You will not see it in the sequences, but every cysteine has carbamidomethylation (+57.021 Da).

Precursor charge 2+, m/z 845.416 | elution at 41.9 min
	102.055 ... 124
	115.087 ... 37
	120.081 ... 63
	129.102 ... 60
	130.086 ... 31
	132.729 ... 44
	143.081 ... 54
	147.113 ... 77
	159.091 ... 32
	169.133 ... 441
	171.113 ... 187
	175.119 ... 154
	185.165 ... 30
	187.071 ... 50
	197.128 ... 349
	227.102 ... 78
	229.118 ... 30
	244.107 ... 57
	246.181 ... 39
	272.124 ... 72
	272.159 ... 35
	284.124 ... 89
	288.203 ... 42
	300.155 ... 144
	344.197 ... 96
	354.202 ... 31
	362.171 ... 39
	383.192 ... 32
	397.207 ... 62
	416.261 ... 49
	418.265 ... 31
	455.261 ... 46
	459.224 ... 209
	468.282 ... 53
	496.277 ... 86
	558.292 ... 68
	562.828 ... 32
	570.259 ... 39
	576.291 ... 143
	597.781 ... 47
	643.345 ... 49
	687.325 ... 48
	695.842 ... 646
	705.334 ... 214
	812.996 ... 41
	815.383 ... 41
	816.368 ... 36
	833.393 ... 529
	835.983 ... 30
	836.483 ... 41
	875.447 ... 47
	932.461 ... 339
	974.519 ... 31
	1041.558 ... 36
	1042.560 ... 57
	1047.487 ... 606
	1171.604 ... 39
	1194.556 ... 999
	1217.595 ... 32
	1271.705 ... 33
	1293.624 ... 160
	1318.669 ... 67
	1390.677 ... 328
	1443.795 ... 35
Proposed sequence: LGEPVFDVQECQIR
Assignment confidence: 99%
Alternatives: none found
Modifications: only the fixed ones | Calculated mass: 1688.8192 Da | Bonds covered: 12 of 13 | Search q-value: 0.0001 | Stretches of unproven order: L1-G2
Peak labels:
Imm-E 102.055
Imm-F 120.081
int PV-CO 169.133
b2 171.113
y1 175.119
int GE 187.071
int PV 197.128
int EP 227.102
a3 272.159
int GEP 284.124
y2 288.203
b3 300.155
int PVF 344.197
int VFD 362.171
int GEPV 383.192
b4 397.207
y3 416.261
int PVFD 459.224
a5 468.282
b5 496.277
int PVFDV 558.292
y4 576.291
y9(2+) 597.781
b6 643.345
y5-H2O 687.325
y11(2+) 695.842
y5 705.334
y6-H2O 815.383
y6-NH3 816.368
y6 833.393
y7 932.461
y8 1047.487
y9 1194.556
y10 1293.624
y11 1390.677

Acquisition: Proteins were subjected to digestion with trypsin. The instrument was Orbitrap Exploris 480, and the fragmentation method was HCD.